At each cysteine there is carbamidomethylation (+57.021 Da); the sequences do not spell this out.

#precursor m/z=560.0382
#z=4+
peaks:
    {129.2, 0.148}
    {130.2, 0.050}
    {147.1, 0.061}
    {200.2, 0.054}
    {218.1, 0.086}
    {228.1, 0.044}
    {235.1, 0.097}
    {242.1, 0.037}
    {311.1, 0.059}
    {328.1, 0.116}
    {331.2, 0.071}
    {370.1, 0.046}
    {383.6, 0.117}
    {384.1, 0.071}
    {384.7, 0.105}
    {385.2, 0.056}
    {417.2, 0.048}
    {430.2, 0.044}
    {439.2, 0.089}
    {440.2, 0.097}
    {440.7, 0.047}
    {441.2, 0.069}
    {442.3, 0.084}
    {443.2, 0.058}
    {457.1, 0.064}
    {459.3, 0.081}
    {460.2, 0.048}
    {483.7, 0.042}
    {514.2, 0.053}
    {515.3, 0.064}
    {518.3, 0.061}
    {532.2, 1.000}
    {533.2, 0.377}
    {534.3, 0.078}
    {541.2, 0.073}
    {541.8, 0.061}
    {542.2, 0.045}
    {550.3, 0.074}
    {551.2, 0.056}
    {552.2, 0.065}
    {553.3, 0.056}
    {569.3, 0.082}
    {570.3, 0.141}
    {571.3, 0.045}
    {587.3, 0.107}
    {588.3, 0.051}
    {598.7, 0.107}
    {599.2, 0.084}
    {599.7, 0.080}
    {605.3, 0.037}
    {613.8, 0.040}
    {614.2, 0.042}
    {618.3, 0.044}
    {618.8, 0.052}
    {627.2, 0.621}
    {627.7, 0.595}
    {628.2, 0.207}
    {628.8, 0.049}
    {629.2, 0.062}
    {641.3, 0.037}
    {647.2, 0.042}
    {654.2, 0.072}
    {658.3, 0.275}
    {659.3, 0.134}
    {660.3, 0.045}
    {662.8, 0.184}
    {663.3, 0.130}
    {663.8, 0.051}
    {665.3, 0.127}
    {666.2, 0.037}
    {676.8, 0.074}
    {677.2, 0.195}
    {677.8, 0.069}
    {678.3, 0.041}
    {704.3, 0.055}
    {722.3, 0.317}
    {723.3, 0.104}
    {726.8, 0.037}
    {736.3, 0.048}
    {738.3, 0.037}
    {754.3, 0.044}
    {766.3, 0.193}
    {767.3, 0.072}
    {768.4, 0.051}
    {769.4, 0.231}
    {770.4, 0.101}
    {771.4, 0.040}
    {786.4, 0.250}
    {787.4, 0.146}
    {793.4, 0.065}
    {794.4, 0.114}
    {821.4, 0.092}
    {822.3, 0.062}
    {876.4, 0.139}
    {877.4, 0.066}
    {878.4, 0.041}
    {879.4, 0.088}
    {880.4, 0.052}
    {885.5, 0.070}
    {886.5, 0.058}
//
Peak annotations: 129.2 [a1 or y1-H2O]; 147.1 [y1]; 218.1 [y2]; 331.2 [y3]; 383.6 [b6²⁺]; 417.2 [b3]; 440.2 [b7²⁺]; 442.3 [y4-NH3]; 459.3 [y4]; 514.2 [b4-H2O]; 532.2 [b4]; 533.2 [b4 13C]; 569.3 [y5-H2O or y16³⁺]; 587.3 [y5]; 588.3 [y5 13C]; 598.7 [b10²⁺]; 627.2 [b11²⁺]; 658.3 [y6]; 659.3 [y6 13C]; 677.2 [b12²⁺]; 736.3 [y14²⁺]; 766.3 [b6]; 767.3 [b6 13C]; 769.4 [y7-NH3]; 770.4 [y7-NH3 13C]; 786.4 [y7]; 787.4 [y7 13C]; 879.4 [b7]; 880.4 [b7 13C]; 885.5 [y8]
Peptide: RPYDPHLSDDGVVQAQQLAK
Confidence: 0.99
Not ruled out: none close
Theoretical neutral mass: 2236.1236 Da
Cleavages seen: 14 of 19
Protein match: Phosphoglycerate mutase (Tery_2127, Q113G3)
Protein positions: 28-47

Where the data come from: Derived from Trichodesmium erythraeum IMS101. Experimental condition: strain: IMS101. Proteolysis: trypsin. Instrument for these spectra: Orbitrap Fusion. Fragment masses are of low resolution, good to about 0.5 m/z.